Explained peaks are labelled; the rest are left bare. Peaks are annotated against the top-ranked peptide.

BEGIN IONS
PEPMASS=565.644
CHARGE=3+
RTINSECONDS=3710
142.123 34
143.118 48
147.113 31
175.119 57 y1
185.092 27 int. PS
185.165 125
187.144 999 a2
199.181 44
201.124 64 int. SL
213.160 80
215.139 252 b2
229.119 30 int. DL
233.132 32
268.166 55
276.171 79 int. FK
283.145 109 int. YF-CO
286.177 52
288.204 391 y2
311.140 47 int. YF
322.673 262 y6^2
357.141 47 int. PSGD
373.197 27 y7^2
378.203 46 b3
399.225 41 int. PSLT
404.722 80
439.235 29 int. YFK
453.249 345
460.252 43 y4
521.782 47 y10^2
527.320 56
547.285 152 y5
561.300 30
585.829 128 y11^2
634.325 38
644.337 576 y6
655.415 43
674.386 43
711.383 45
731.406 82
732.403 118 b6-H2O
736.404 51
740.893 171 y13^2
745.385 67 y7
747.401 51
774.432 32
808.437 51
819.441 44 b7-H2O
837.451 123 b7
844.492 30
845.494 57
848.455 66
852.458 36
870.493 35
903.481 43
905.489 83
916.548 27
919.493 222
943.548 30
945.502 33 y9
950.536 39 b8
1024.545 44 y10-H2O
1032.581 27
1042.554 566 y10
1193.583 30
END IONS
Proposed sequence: TIYFKPSLTPSGDLR
Chance of being right: 99%
Chemical formula: C78H123N19O23 | Calculated monoisotopic mass: 1693.9039 Da | Cleavages seen: 12 of 14 | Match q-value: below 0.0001

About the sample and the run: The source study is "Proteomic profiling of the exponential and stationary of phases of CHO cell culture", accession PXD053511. organism=Cricetulus griseus. Sample details: strain: CHO-K1GS (non-antibody producing); material: cell pellet; medium: CD FortiCHO with 4 mM L-glutamine; treatment: cycloheximide before harvest; dose: 100 µg/ml for 5 min; time: 96 h (exponential phase). Enzyme used for proteolysis: trypsin. Instrument used: Orbitrap Eclipse. Fragmentation used: HCD.